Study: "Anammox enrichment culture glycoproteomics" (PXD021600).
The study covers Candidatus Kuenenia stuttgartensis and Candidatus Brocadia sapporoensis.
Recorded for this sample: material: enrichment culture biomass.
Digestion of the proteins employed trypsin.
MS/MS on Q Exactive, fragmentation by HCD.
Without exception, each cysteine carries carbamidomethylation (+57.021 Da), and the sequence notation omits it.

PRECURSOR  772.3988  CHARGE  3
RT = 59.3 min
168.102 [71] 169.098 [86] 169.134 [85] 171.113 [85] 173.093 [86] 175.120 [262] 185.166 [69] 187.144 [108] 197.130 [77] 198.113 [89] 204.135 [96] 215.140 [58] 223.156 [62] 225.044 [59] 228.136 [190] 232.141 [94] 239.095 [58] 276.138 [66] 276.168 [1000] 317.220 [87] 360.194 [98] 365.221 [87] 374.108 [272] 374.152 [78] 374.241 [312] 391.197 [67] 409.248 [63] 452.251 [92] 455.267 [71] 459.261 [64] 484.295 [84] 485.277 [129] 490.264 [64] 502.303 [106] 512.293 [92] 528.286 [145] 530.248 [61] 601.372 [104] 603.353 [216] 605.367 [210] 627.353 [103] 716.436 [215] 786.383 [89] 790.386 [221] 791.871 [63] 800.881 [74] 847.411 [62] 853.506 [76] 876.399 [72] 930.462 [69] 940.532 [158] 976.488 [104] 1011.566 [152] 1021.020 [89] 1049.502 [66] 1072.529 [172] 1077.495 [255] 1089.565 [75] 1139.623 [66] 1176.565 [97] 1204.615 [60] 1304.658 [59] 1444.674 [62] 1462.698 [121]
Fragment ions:
m/z 175.120: y1 +R
m/z 276.168: y2 +T
m/z 391.197: y3 +D
m/z 490.264: y4 +V
m/z 603.353: y5 +L
m/z 716.436: y6 +I
m/z 853.506: y7 +H
m/z 940.532: y8 +S
m/z 1011.566: y9 +A
m/z 1139.623: y10 +Q
m/z 512.293: b4
m/z 790.386: b6 +YD
m/z 847.411: b7 +G
m/z 1077.495: b9 +TE
m/z 1176.565: b10 +V
m/z 1462.698: b13 +QAS
m/z 930.462: b8-H2O
m/z 530.248: b9-H2O++
m/z 1444.674: b13-H2O
m/z 791.871: b14-NH3++
m/z 1049.502: a9
m/z 228.136: int(VQ)
Peptide: NRQIYDGTEVQASHILVDTR
Confidence: 0.99
Modifications: none; Molecular formula: C98H159N31O34; Calculated monoisotopic mass: 2314.1666 Da; Share of listed intensity explained: 47%; Cleavages seen: 14 of 19; Protein match: peptidylprolyl isomerase (surA, Q1PW67); Observed mass: 2314.175 Da